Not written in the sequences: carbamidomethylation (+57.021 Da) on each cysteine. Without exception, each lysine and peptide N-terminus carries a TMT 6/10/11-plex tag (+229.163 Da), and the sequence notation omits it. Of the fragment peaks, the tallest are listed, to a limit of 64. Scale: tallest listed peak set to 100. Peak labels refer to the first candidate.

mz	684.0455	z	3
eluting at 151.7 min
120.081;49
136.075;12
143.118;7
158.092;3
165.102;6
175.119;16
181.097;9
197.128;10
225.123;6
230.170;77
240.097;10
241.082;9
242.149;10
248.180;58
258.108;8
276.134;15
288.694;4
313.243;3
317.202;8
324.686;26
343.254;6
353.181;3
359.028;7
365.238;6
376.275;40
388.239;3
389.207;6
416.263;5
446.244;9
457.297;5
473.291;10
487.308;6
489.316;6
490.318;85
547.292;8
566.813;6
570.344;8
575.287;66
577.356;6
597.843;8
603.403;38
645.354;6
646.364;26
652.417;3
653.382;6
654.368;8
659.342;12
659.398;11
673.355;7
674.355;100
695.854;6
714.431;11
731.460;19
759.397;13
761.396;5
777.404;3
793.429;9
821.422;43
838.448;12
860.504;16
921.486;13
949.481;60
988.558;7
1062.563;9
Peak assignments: y1 = 376.275, y2 = 490.318, y3 = 603.403, y4 = 731.460, y5 = 860.504, y6 = 988.558, b1 = 317.202, b2 = 446.244, b3 = 575.287, b4 = 674.355, b5 = 821.422, b6 = 949.481, b7 = 1062.563, y2-17 = 473.291, y4-17 = 714.431, a3 = 547.292, a4 = 646.364, a5 = 793.429, a6 = 921.486, internal QE-18 = 240.097, internal QL = 242.149, internal QE = 258.108, internal FQ = 276.134, imm(F) = 120.081, intact tag = 230.170
Call: SEEVFQLQEQINK [confident]
Calculated mass: 2049.1148 Da | Share of listed intensity explained: 68% | Protein match: Golgin subfamily B member 1 (GOLGB1, Q14789) | Location: 1336-1348 | Species: Homo sapiens

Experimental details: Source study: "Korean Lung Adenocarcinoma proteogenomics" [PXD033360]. organism=Homo sapiens. Sample details: material: lung tissue; clinical group: never-smoker lung adenocarcinoma without EGFR or ALK alteration; extract: tryptic peptides, high-pH reversed-phase fraction, global proteome; fraction: 8. The peptides result from digestion with trypsin. Note that the data were acquired on Q Exactive with HCD fragmentation.